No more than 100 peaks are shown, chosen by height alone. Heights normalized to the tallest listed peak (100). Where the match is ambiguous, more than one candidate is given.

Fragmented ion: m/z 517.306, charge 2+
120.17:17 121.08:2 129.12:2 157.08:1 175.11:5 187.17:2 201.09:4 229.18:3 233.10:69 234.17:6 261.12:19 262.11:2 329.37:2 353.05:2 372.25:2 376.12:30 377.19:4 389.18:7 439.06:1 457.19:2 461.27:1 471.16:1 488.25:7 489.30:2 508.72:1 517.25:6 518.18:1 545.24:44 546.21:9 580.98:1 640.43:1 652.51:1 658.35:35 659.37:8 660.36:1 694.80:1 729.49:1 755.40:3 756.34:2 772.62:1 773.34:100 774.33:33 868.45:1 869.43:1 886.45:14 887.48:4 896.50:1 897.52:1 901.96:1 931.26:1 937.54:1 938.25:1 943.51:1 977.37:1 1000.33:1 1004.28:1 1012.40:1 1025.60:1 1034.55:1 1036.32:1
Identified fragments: 175.11 y1 | 389.18 y3 | 488.25 y4 | 545.24 y5 | 658.35 y6 | 773.34 y7 | 886.45 y8 | 261.12 b2 | 376.12 b3 | 372.25 y3-NH3 | 755.40 y7-H2O | 233.10 a2 | 377.19 b3 isotope | 659.37 y6 isotope | 774.33 y7 isotope | 887.48 y8 isotope
First choice: FLDLGVTLR (confidence 0.99)
Modified residues: none | Molecular formula: C48H80N12O13 | Bonds covered: 7 of 8 | Organism: Mus musculus

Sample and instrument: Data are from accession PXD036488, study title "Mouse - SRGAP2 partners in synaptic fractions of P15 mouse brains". The sample material stems from Mus musculus. The sample: strain: Swiss; material: brain synaptic membrane fraction; time: postnatal day 15; extract: co-immunoprecipitation, on-bead tryptic digest. Digestion of the proteins employed trypsin. The measurements used Orbitrap Fusion as the mass spectrometer and HCD for fragmentation. Low-resolution MS/MS; allow 0.5 m/z on fragment masses.